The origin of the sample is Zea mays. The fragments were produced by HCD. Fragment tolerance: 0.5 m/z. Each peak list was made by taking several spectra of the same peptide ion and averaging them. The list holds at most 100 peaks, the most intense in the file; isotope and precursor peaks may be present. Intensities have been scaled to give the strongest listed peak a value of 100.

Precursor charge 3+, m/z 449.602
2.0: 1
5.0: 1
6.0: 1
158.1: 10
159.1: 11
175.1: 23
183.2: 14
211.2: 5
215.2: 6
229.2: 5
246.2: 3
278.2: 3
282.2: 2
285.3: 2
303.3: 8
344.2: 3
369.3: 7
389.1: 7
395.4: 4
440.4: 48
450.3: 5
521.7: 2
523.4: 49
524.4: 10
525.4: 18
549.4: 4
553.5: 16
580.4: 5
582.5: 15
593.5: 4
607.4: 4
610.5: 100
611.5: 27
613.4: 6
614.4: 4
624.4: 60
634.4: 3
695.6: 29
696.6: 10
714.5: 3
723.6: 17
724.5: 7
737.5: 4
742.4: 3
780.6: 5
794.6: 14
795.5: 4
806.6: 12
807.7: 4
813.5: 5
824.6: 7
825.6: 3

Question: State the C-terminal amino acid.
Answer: It is arginine (R).

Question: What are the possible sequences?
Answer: RAVLIGITYGGAR [confident, 99%]

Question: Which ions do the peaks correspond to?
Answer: 158.1 y1-NH3+; 175.1 y1+; 211.2 b2-NH3+; 229.2 y2-NH3+; 246.2 y2+; 285.3 y3-H2O+; 303.3 y3+; 369.3 y7++; 440.4 b4+; 523.4 y5+; 524.4 y5+ M+1; 525.4 a5+; 553.5 b5+; 582.5 a6+; 593.5 b6-NH3+; 607.4 y6-NH3+; 610.5 b6+; 611.5 b6+ M+1; 624.4 y6+; 695.6 a7+; 723.6 b7+; 724.5 b7+ M+1; 737.5 y7+; 794.6 y8+; 795.5 y8+ M+1; 806.6 b8-H2O+; 807.7 b8-H2O+ M+1; 824.6 b8+; 825.6 b8+ M+1